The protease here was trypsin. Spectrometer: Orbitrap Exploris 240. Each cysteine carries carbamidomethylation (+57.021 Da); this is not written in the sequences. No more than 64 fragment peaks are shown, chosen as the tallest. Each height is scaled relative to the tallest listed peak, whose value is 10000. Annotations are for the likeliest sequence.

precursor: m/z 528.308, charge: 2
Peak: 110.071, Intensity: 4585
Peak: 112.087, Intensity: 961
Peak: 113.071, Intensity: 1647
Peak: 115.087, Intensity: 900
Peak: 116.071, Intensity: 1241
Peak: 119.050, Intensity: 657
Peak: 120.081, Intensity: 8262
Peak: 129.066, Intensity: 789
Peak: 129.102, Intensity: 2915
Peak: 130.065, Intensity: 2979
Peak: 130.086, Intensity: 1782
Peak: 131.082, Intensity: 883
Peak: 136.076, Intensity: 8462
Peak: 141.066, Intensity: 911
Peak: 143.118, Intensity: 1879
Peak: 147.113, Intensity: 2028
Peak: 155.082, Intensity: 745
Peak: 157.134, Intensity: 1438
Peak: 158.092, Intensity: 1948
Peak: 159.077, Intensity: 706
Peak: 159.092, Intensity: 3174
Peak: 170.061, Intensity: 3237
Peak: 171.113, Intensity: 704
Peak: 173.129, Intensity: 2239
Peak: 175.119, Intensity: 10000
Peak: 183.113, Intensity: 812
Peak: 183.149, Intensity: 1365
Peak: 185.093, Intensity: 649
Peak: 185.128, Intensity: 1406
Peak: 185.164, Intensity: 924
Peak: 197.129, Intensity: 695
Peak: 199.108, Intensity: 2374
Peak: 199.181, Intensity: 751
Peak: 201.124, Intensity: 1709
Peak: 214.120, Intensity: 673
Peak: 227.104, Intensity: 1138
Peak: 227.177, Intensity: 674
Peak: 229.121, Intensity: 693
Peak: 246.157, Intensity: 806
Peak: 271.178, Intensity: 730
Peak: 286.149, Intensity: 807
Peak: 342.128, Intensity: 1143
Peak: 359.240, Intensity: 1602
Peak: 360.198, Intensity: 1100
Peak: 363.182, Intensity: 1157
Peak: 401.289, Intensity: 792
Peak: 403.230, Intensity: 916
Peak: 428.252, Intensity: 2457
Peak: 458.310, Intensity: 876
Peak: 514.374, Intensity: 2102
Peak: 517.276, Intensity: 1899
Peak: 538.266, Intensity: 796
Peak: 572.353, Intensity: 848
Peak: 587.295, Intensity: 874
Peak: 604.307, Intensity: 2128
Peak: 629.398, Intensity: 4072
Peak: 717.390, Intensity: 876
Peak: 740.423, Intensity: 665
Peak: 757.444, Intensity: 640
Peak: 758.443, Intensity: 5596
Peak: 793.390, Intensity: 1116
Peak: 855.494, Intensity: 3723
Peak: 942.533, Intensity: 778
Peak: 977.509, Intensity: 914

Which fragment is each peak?
175.119  y1
401.289  y3
514.374  y4
629.398  y5
758.443  y6
855.494  y7
428.252  y7²⁺
942.533  y8
201.124  b2
158.092  y1-NH3
271.178  y2-NH3
740.423  y6-H2O
183.113  b2-H2O
173.129  a2
342.128  int PED
112.087  imm. R-NH3

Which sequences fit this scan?
1. LSPEDLLLR (prob. 0.99)

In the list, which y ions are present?
y1, y3, y4, y5, y6, y7 and y8.

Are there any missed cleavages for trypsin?
Count: 0.